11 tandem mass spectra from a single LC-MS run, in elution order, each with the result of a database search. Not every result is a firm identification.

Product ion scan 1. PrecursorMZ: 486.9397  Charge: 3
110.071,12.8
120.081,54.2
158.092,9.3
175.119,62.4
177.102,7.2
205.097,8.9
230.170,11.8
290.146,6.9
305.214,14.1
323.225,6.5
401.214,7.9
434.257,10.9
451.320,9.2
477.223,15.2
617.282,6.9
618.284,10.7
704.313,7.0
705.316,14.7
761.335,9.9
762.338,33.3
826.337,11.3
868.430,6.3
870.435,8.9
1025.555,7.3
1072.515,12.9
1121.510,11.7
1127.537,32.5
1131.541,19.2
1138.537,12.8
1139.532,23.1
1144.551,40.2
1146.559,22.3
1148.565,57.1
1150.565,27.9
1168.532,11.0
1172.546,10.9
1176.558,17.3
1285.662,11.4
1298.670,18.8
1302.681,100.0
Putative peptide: [TMTpro]-ESSEK[TMTpro]DR (strong, 90%)
Fragment matches:
175.119	y(1) +R
290.146	y(2) +D
1025.555	y(6)
434.257	b(1) +[TMTpro]-E
158.092	y(1)-NH3
305.214	whole tag

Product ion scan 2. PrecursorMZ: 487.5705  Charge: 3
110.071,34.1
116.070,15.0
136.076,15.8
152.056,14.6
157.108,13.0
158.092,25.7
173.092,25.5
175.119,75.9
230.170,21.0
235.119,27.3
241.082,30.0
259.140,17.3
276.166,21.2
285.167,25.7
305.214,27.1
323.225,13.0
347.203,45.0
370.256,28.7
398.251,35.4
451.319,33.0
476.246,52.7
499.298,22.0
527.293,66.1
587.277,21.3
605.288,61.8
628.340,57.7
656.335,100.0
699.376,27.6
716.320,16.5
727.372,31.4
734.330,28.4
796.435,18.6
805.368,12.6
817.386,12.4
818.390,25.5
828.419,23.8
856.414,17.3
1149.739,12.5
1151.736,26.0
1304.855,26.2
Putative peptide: [Acetyl]-AATAAEVAASGSGEAR (weak, 60%)
Fragment matches:
175.119	y(1) +R
734.330	y(8)
805.368	y(9) +A
656.335	b(7)
727.372	b(8) +A
157.108	y(1)-H2O
158.092	y(1)-NH3
716.320	y(8)-H2O

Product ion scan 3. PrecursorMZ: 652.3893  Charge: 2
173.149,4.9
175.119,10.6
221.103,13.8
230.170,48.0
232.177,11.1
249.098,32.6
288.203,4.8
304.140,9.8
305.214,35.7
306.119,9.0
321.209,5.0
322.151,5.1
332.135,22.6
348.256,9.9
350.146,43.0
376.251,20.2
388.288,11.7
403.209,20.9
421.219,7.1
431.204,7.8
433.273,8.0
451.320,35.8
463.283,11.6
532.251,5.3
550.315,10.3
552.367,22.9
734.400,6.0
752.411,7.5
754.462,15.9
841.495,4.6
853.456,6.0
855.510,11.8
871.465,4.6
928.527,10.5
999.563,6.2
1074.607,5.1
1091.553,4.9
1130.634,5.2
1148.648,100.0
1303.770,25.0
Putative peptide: [TMTpro]-ASSTTTK[TMTpro] (very strong, 99%)
Fragment matches:
451.320	y(1) +K[TMTpro]
552.367	y(2) +T
754.462	y(4) +TT
841.495	y(5) +S
928.527	y(6) +S
376.251	b(1) +[TMTpro]-A
463.283	b(2) +S
550.315	b(3) +S
752.411	b(5) +TT
853.456	b(6) +T
734.400	b(5)-H2O
348.256	a(1)
1303.770	p
305.214	whole tag

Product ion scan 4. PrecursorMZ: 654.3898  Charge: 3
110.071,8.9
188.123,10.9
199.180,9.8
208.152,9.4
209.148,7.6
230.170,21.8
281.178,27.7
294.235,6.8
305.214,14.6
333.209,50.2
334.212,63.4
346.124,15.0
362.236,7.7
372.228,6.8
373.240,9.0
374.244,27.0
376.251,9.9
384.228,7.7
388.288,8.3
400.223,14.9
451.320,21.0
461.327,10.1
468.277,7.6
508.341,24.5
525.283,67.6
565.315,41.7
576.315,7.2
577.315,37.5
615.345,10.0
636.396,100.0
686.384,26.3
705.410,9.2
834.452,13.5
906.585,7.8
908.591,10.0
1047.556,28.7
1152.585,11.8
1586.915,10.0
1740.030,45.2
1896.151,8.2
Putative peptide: [TMTpro]-GITEEPM[Oxidation]K[TMTpro]K[TMTpro] (strong, 90%)
Fragment matches:
451.320	y(1) +K[TMTpro]
362.236	b(1) +[TMTpro]-G
705.410	b(4) +ITE
834.452	b(5) +E
305.214	whole tag

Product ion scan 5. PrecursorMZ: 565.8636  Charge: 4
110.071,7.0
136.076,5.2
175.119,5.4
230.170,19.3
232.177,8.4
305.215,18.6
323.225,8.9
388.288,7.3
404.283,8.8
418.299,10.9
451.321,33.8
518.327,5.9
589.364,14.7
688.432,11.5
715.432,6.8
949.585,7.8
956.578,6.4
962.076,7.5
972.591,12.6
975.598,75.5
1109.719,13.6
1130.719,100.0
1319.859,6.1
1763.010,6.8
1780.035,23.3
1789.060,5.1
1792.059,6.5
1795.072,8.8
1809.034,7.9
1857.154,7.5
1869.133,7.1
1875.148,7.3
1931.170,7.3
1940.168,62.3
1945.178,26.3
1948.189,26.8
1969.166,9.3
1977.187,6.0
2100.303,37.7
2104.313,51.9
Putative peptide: [TMTpro]-VNAVPRPIPEK[TMTpro]K[TMTpro] (strong, 90%)
Fragment matches:
451.321	y(1) +K[TMTpro]
1109.719	y(4) +PEK[TMTpro]
1319.859	y(6) +PI
1857.154	y(11)
404.283	b(1) +[TMTpro]-V
518.327	b(2) +N
589.364	b(3) +A
688.432	b(4) +V
1130.719	p^2+
305.215	whole tag

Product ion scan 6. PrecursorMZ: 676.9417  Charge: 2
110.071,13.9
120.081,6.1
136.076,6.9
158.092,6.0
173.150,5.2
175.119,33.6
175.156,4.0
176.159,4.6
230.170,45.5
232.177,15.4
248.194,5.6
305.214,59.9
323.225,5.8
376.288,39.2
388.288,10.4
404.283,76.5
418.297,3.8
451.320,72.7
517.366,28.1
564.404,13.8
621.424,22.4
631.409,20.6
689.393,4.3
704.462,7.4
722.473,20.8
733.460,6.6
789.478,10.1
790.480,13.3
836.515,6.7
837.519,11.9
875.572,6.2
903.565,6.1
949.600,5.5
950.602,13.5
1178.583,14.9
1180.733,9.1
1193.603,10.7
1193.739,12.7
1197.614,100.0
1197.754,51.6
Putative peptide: [TMTpro]-VINTGIK[TMTpro] (very strong, 99%)
Fragment matches:
451.320	y(1) +K[TMTpro]
564.404	y(2) +I
621.424	y(3) +G
722.473	y(4) +T
836.515	y(5) +N
949.600	y(6) +I
404.283	b(1) +[TMTpro]-V
517.366	b(2) +I
631.409	b(3) +N
789.478	b(5) +TG
704.462	y(4)-H2O
376.288	a(1)
305.214	whole tag

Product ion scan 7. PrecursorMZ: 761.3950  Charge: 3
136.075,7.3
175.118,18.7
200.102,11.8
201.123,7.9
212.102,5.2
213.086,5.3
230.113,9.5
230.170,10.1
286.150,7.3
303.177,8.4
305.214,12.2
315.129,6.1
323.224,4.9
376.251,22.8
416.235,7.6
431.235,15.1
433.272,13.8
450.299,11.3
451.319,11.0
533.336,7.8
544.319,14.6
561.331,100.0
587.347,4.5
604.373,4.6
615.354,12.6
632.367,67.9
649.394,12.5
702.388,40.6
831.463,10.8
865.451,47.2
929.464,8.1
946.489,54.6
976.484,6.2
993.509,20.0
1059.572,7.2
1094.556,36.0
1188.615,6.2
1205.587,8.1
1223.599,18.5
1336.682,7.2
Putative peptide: [TMTpro]-AGQAQADLETQYSALQQR (very strong, 99%)
Fragment matches:
175.118	y(1) +R
303.177	y(2) +Q
431.235	y(3) +Q
544.319	y(4) +L
615.354	y(5) +A
702.388	y(6) +S
865.451	y(7) +Y
993.509	y(8) +Q
1094.556	y(9) +T
1223.599	y(10) +E
1336.682	y(11) +L
376.251	b(1) +[TMTpro]-A
433.272	b(2) +G
561.331	b(3) +Q
632.367	b(4) +A
831.463	b(6) +QA
946.489	b(7) +D
1059.572	b(8) +L
1188.615	b(9) +E
286.150	y(2)-NH3
976.484	y(8)-NH3
1205.587	y(10)-H2O
929.464	b(7)-NH3
533.336	a(3)
604.373	a(4)
200.102	int(QA)
212.102	int(TQ-H2O)
230.113	int(TQ)
315.129	int(QAD)
136.075	immonium Y
305.214	whole tag

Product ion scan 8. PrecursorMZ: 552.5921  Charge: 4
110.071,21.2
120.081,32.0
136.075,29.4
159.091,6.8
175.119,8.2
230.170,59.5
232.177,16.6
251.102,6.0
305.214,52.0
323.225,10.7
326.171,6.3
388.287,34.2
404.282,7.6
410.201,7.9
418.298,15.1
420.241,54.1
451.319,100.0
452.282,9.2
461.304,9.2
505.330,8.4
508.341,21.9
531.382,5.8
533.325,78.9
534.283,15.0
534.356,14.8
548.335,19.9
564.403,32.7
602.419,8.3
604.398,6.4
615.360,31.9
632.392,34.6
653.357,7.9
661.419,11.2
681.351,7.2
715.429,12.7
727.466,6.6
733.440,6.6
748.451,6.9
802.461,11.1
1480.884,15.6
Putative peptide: [TMTpro]-DLVTSLK[TMTpro]DYIK[TMTpro] (very strong, 99%)
Fragment matches:
451.319	y(1) +K[TMTpro]
564.403	y(2) +I
727.466	y(3) +Y
420.241	b(1) +[TMTpro]-D
533.325	b(2) +L
632.392	b(3) +V
733.440	b(4) +T
1480.884	b(8)
715.429	b(4)-H2O
802.461	b(5)-H2O
505.330	a(2)
604.398	a(3)
548.335	p-NH3^4+
661.419	int(LK[TMTpro]D)
748.451	int(SLK[TMTpro]D)
136.075	immonium Y
305.214	whole tag

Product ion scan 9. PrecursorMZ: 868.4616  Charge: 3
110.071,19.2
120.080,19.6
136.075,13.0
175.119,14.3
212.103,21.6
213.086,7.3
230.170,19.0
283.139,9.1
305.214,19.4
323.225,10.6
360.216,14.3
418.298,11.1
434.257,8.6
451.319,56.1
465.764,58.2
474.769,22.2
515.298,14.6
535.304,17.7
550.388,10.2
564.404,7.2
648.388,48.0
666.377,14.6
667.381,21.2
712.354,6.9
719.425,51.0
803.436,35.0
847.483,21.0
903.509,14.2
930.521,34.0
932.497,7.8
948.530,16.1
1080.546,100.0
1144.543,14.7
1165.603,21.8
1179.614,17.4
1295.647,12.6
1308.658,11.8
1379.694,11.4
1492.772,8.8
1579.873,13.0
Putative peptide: [TMTpro]-ETLAQTVLAEVPTQM[Oxidation]VSYFR (strong, 90%)
Fragment matches:
175.119	y(1) +R
1144.543	y(9)
434.257	b(1) +[TMTpro]-E
535.304	b(2) +T
648.388	b(3) +L
719.425	b(4) +A
847.483	b(5) +Q
948.530	b(6) +T
1080.546	y(9)-CH4SO
1179.614	y(10)-CH4SO
1308.658	y(11)-CH4SO
1379.694	y(12)-CH4SO
1492.772	y(13)-CH4SO
930.521	b(6)-H2O
120.080	immonium F
136.075	immonium Y
305.214	whole tag

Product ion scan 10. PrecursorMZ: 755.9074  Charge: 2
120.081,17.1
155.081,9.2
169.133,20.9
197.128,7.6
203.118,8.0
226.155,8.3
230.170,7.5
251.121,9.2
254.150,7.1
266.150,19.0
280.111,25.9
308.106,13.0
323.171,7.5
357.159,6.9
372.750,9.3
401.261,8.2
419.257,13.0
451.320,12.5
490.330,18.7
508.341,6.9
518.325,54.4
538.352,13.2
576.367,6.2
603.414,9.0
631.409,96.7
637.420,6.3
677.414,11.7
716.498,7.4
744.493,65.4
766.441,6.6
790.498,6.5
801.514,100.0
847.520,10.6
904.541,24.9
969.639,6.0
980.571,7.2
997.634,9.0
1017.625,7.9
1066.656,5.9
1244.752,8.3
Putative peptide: [TMTpro]-GGVLLGPVC[Carbamidomethyl]FMG (very strong, 99%)
Fragment matches:
419.257	b(2) +[TMTpro]-GG
518.325	b(3) +V
631.409	b(4) +L
744.493	b(5) +L
801.514	b(6) +G
997.634	b(8) +PV
490.330	a(3)
603.414	a(4)
716.498	a(5)
969.639	a(8)
155.081	int(GP)
169.133	int(PV-CO)
197.128	int(PV)
254.150	int(GPV)
280.111	int(C[Carbamidomethyl]F-CO)
308.106	int(C[Carbamidomethyl]F)
357.159	int(PVC[Carbamidomethyl])
120.081	immonium F

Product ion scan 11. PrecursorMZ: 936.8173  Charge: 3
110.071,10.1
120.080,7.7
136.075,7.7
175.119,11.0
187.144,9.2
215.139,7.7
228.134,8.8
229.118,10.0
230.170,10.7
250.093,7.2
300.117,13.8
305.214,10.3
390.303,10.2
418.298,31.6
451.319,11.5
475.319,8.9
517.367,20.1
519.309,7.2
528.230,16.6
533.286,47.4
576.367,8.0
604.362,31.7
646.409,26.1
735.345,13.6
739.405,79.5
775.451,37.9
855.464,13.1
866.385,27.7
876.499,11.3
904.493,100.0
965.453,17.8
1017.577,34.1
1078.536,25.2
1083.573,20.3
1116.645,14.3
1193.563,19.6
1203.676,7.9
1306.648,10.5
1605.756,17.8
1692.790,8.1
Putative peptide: [TMTpro]-LVEEEIVSPSDLDLVMSDGLGMR (very strong, 99%)
Fragment matches:
175.119	y(1) +R
533.286	y(5)
735.345	y(7) +SD
866.385	y(8) +M
965.453	y(9) +V
1078.536	y(10) +L
1193.563	y(11) +D
1306.648	y(12) +L
1605.756	y(15) +PSD
1692.790	y(16) +S
418.298	b(1) +[TMTpro]-L
517.367	b(2) +V
646.409	b(3) +E
775.451	b(4) +E
904.493	b(5) +E
1017.577	b(6) +I
1116.645	b(7) +V
1203.676	b(8) +S
390.303	a(1)
876.499	a(5)
228.134	int(GLG)
229.118	int(VE)
300.117	int(PSD)
528.230	int(PSDLD)
305.214	whole tag

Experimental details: Sample origin: Mus musculus. Enzyme: trypsin. The measurements were made on Orbitrap Fusion Lumos.